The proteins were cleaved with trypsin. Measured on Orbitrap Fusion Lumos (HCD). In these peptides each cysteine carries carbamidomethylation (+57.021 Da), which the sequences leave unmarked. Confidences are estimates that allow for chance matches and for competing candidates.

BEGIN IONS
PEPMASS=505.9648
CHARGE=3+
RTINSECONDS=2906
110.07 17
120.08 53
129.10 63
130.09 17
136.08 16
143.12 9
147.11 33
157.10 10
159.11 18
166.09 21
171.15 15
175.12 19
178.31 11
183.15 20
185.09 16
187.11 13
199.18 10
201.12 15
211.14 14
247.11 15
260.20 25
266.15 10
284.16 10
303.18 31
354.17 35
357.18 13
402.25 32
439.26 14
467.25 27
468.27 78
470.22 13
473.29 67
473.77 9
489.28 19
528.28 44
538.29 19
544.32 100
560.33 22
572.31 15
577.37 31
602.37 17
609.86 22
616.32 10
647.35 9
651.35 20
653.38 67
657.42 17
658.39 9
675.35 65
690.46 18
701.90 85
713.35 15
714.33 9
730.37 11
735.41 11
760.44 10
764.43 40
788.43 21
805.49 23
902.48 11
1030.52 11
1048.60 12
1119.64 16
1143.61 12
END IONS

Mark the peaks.
y1 +K = 147.11; y2 +L = 260.20; y5 +GFI = 577.37; y6 +I = 690.46; y7 +D = 805.49; y9 +DK = 1048.60; y10 +A = 1119.64; y10^2 = 560.33; y11^2 +V = 609.86; y12^2 +S = 653.38; y13^2 +P = 701.90; y13^3 = 468.27; b2 +LP = 211.14; b11 = 1143.61; b11^2 = 572.31; y1-18 = 129.10; y1-17 = 130.09; a2 = 183.15; int(PSV-18) = 266.15; int(PSV) = 284.16; Imm-F = 120.08

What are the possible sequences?
LPSVADKDIGFILK 0.99